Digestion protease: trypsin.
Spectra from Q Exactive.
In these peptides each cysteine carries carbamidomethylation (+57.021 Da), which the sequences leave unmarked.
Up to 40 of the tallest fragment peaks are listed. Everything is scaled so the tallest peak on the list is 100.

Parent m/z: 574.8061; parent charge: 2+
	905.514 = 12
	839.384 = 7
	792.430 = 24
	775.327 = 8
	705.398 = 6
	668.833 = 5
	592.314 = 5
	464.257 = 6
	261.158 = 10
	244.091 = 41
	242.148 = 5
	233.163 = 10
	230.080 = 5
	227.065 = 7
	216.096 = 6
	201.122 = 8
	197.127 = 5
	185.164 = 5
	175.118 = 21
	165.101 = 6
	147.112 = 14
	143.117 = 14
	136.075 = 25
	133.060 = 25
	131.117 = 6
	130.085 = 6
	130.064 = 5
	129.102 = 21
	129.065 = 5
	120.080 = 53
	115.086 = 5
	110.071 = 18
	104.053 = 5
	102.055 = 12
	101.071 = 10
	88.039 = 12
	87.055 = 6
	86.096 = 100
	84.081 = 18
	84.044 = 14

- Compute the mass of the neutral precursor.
  By the relation M = (m/z − 1.00728) × 2, M is 1147.598 Da.

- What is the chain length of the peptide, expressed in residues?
  Length: 10 residues.

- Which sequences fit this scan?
  DQISLQAFAR
Estimated confidence: 0.99

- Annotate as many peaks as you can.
  84.044 imm(Q-NH3), 86.096 imm(L/I), 88.039 a1, 101.071 imm(Q), 120.080 imm(F), 175.118 y1, 201.122 internal-IS, 216.096 a2, 227.065 b2-NH3, 242.148 internal-QI, 244.091 b2, 464.257 y4, 592.314 y5, 705.398 y6, 792.430 y7, 905.514 y8

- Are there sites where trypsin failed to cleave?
  Zero missed sites.

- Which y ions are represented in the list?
  y1, y4, y5, y6, y7 and y8.

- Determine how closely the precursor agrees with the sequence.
  Calculated m/z 574.8066 implies an error of -0.8 ppm.

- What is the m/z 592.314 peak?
  The ion at m/z 592.314 is y5, corresponding to the last 5 residues (QAFAR), charge 1+.